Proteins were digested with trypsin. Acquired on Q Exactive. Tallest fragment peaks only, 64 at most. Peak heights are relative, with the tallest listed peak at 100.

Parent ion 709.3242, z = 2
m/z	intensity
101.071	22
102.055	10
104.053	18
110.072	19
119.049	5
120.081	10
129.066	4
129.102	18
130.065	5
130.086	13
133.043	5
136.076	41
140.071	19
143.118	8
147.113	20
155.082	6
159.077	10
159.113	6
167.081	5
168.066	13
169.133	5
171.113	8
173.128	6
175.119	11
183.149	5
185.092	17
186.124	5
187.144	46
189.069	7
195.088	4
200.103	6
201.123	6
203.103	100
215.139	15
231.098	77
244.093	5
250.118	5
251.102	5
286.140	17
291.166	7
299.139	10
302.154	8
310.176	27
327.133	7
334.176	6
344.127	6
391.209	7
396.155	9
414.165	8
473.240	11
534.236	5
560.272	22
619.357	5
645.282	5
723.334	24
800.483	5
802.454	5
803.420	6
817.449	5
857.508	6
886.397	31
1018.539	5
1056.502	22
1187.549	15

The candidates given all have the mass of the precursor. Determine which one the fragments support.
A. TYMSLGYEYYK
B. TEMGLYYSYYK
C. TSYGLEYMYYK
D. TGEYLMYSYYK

Answer B: TEMGLYYSYYK.

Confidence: 0.99
Fragment matches:
203.103 → a2
231.098 → b2
136.076 → imm(Y)
886.397 → y6
310.176 → y2
723.334 → y5
560.272 → y4
1056.502 → y8
147.113 → y1
129.102 → y1-H2O
104.053 → imm(M)
1187.549 → y9
130.086 → y1-NH3
473.240 → y3
102.055 → imm(E)
299.139 → internal YY-CO
396.155 → internal YYS-H2O
414.165 → internal YYS
171.113 → internal GL
143.118 → internal GL-CO
302.154 → internal MGL
189.069 → internal MG
327.133 → internal YY
344.127 → b3-H2O
334.176 → internal GLY
251.102 → internal YS